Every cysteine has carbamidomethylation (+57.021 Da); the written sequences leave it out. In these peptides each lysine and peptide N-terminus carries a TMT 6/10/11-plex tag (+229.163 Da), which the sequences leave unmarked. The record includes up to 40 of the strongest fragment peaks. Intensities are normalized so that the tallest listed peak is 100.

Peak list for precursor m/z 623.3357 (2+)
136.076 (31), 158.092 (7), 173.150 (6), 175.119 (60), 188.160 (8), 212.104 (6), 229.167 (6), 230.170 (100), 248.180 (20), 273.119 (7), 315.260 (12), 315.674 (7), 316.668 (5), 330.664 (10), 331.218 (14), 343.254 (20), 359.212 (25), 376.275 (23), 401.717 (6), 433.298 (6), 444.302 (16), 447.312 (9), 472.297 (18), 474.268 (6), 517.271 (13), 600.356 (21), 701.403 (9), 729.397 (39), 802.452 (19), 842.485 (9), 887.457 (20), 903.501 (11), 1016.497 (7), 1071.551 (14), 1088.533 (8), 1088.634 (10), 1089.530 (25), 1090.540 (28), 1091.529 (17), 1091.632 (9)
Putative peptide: ELQELNDR (99%)
Molecular formula: C49[13C]4H89N14[15N]O19
Matched intensity: 54%
Neutral mass: 1244.657 Da
Specificity: one end was not made by the enzyme
Order taken from the database: N6-D7
Fragment ions:
ion	m/z
y1-NH3+	158.092
y1+	175.119
tag ion	230.170
y2-NH3+	273.119
a1+	331.218
b1+	359.212
a2+	444.302
b2+	472.297
y4+	517.271
b3+	600.356
a4+	701.403
b4+	729.397
b5+	842.485
y7+	887.457
b7+	1071.551

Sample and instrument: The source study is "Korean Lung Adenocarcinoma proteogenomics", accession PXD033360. The sample was prepared from Homo sapiens. The sample: material: lung tissue; clinical group: never-smoker lung adenocarcinoma without EGFR or ALK alteration; extract: tryptic peptides, high-pH reversed-phase fraction, global proteome; fraction: 10. Enzyme used for proteolysis: trypsin. Tandem mass spectra were obtained on Q Exactive by means of HCD fragmentation.